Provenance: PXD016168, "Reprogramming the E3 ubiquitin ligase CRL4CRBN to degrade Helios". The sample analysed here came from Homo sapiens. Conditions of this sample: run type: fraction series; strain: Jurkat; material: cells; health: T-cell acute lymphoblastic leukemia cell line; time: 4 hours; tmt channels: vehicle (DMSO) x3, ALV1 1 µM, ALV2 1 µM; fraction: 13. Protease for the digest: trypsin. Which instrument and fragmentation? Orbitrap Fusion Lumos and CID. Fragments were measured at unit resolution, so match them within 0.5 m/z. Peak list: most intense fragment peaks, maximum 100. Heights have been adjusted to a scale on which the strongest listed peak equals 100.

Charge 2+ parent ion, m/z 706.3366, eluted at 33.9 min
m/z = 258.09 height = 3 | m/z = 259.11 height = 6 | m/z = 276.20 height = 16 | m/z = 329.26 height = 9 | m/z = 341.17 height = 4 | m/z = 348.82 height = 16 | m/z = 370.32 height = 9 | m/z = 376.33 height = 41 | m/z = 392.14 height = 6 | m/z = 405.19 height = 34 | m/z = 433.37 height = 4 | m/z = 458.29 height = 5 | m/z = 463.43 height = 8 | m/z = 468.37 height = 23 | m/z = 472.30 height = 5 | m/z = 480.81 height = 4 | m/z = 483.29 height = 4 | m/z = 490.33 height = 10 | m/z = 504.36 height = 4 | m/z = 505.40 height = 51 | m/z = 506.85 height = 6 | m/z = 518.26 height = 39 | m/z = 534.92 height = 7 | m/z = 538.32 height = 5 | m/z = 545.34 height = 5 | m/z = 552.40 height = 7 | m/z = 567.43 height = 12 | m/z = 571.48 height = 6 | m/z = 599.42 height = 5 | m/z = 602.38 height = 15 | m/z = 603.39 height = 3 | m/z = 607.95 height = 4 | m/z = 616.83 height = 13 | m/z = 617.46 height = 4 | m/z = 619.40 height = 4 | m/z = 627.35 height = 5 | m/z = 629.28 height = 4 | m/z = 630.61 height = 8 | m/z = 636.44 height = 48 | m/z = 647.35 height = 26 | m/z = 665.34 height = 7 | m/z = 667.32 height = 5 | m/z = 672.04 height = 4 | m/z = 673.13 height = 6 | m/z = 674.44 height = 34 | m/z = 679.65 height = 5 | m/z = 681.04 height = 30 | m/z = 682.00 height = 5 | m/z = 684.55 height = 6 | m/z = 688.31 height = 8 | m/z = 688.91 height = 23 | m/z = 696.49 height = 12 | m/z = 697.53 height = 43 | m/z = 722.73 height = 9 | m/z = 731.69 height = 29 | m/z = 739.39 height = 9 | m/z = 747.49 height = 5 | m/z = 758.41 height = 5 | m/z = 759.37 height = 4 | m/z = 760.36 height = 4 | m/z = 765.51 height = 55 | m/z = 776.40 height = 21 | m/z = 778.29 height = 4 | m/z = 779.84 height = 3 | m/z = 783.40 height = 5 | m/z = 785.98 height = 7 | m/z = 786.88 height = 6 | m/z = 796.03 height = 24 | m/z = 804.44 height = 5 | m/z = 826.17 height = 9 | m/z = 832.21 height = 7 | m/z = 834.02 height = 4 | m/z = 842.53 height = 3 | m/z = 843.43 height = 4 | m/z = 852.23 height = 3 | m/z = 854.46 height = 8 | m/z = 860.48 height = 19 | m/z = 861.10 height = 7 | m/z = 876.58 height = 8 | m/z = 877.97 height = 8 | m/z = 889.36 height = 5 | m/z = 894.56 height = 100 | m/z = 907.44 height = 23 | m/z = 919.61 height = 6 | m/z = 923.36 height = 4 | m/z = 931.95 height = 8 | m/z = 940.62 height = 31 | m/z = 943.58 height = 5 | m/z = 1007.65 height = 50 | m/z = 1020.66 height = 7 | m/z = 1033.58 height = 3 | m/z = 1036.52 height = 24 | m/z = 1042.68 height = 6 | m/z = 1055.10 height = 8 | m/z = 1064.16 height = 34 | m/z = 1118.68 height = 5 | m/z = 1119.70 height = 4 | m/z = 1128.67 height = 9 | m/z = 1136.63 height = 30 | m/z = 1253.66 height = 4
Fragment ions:
376.33 → y1 +K(tmt)
505.40 → y2 +E
636.44 → y3 +M
765.51 → y4 +E
894.56 → y5 +E
1007.65 → y6 +I
504.36 → y6(2+)
1136.63 → y7 +E
276.20 → b2 +M(ox)Q
405.19 → b3 +E
518.26 → b4 +I
647.35 → b5 +E
776.40 → b6 +E
907.44 → b7 +M
1036.52 → b8 +E
747.49 → y4-H2O
876.58 → y5-H2O
1118.68 → y7-H2O
258.09 → b2-H2O
259.11 → b2-NH3
629.28 → b5-H2O
758.41 → b6-H2O
889.36 → b7-H2O
490.33 → a4
697.53 → precursor-H2O(2+)
Candidates, best first: {"M(ox)QEIEEMEK(tmt)": "near certain, 99%"}
PTMs: oxidation on M1 and a TMT 6/10/11-plex tag on K9
Molecular formula: C55[13C]4H99N12[15N]O22S2
Share of listed intensity explained: 50%
Backbone bonds with an ion: 7 of 8
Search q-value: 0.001